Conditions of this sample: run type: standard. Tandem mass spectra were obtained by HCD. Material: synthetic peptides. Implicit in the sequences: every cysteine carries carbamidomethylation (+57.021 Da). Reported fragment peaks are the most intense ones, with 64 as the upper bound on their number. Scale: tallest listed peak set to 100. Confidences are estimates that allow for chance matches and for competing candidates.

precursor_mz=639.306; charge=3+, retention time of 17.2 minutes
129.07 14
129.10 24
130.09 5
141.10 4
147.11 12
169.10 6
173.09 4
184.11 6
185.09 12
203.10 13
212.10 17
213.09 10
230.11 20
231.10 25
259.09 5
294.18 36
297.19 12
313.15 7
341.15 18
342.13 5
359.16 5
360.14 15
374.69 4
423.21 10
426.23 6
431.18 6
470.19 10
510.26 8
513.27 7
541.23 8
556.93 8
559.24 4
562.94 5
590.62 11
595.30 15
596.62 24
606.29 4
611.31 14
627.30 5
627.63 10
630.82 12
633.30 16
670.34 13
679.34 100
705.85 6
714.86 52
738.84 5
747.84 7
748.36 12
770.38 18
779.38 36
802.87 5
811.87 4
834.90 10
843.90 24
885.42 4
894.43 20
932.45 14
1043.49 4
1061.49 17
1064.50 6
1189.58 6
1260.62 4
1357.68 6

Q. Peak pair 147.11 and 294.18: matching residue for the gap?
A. The gap equals 147.07 and corresponds to phenylalanine (F), which has a residue mass of 147.07.

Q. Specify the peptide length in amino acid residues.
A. Length: 18 residues.

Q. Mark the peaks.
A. 147.11: y1+ | 294.18: y2+ | 510.26: y4+ | 611.31: y5+ | 748.36: y6+ | 374.69: y6++ | 423.21: y7++ | 932.45: y8+ | 1061.49: y9+ | 1189.58: y10+ | 595.30: y10++ | 1260.62: y11+ | 630.82: y11++ | 1357.68: y12+ | 679.34: y12++ | 714.86: y13++ | 779.38: y14++ | 843.90: y15++ | 562.94: y15+++ | 894.43: y16++ | 596.62: y16+++ | 129.07: b2+ | 230.11: b3+ | 359.16: b4+ | 559.24: b6+ | 811.87: b16++ | 129.10: y1-H2O+ | 130.09: y1-NH3+ | 1043.49: y9-H2O+ | 670.34: y12-H2O++ | 705.85: y13-H2O++ | 770.38: y14-H2O++ | 834.90: y15-H2O++ | 212.10: b3-H2O+ | 341.15: b4-H2O+ | 470.19: b5-H2O+ | 541.23: b6-H2O+ | 738.84: b15-NH3++ | 802.87: b16-H2O++ | 633.30: parent-H2O+++ | 141.10: int. AP-CO | 169.10: int. AP | 173.09: int. AT | 185.09: int. SP | 203.10: int. TE-CO | 213.09: int. TE-H2O | 231.10: int. TE | 259.09: int. EE | 297.19: int. PAK | 342.13: int. TEE-H2O | 360.14: int. TEE | 426.23: int. PAKE | 431.18: int. ATEE | 513.27: int. PAKES

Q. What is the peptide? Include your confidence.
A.
1) GATEEAPAKESPHTSEFK | 99%